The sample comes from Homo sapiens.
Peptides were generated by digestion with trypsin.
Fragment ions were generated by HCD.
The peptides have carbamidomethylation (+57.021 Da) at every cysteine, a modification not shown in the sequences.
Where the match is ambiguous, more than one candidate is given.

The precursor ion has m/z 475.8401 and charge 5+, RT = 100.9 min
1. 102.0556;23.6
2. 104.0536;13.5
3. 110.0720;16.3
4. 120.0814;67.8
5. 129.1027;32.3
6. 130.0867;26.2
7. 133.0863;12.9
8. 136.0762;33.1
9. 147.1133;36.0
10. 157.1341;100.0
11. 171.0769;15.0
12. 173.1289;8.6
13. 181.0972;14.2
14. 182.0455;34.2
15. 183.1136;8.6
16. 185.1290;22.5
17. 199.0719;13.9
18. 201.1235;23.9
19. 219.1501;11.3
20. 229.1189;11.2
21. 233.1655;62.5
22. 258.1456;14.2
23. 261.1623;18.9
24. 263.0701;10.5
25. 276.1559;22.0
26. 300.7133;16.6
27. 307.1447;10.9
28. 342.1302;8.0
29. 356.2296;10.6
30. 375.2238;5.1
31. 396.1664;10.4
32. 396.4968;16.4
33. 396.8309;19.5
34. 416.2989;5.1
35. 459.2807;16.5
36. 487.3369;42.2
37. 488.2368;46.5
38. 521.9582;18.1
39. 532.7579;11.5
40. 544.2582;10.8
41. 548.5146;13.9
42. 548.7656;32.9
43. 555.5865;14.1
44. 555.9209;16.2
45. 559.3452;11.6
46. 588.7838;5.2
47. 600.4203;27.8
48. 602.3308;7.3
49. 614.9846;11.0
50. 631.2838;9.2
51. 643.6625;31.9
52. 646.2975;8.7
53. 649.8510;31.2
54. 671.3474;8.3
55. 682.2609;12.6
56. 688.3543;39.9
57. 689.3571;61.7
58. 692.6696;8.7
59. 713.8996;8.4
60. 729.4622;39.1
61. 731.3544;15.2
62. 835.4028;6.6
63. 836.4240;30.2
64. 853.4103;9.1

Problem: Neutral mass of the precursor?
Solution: It comes to 2374.164 Da, via (m/z − 1.00728) × 5.

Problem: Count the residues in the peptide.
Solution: 20 residues in total.

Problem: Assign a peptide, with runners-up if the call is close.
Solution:
* ALDM(ox)SYDHKPEDEVELARIK (firm, 99%)

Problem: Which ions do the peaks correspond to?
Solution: 157.1341 a2; 487.3369 y4; 729.4622 y6; 147.1133 y1; 136.0762 imm. Y; 129.1027 y1-H2O; 643.6625 y16³⁺; 649.8510 y11²⁺; 600.4203 y5; 130.0867 y1-NH3; 102.0556 imm. E; 185.1290 b2; 521.9582 y13³⁺; 300.7133 y5²⁺; 110.0720 imm. H; 104.0536 imm. M; 356.2296 y6-H2O²⁺; 692.6696 y17³⁺; 713.8996 y12²⁺; 342.1302 internal PED; 416.2989 y3